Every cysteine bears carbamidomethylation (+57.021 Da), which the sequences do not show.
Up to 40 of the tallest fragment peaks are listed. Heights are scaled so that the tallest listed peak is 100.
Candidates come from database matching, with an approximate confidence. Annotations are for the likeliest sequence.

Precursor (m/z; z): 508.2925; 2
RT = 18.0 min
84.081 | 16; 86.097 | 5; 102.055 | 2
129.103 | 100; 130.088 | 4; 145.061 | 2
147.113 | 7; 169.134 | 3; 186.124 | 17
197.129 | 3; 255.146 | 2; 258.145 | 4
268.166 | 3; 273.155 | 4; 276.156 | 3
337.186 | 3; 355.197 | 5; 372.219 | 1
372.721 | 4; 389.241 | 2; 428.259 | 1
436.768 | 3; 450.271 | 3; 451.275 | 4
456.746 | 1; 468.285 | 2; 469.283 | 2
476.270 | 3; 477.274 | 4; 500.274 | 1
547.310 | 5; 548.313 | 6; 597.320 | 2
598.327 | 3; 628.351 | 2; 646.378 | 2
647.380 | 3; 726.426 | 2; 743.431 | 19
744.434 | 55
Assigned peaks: 147.113 is y(1); 276.156 is y(2); 389.241 is y(3); 476.270 is y(4); 547.310 is y(5); 646.378 is y(6); 743.431 is y(7); 372.219 is y(7)++; 145.061 is b(2); 273.155 is b(3); 469.283 is b(5); 129.103 is y(1)-H2O; 130.088 is y(1)-NH3; 258.145 is y(2)-H2O; 255.146 is b(3)-H2O; 268.166 is PVA internal; 355.197 is PVAS internal; 468.285 is PVASI internal; 84.081 is imm. K-NH3; 86.097 is imm. L/I; 102.055 is imm. E
Peptide matches:
1. SGKPVASIEK: firm, 99%
PTMs: none; Theoretical neutral mass: 1014.5710 Da; Precursor error: -0.5 ppm; Intensity explained: 62%; Stretches of unproven order: S1-G2

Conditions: The sample is from Burkholderia sp. H5.7(2011). Sample details: strain: SRS-46; genome: SAMN08567954; material: cells; treatment: untreated (no uranium); dose: 0 µM uranium; time: 1 day; medium: 4 M medium with 0.04% yeast extract. The enzyme used for digestion was trypsin. The instrument in this experiment was Q Exactive.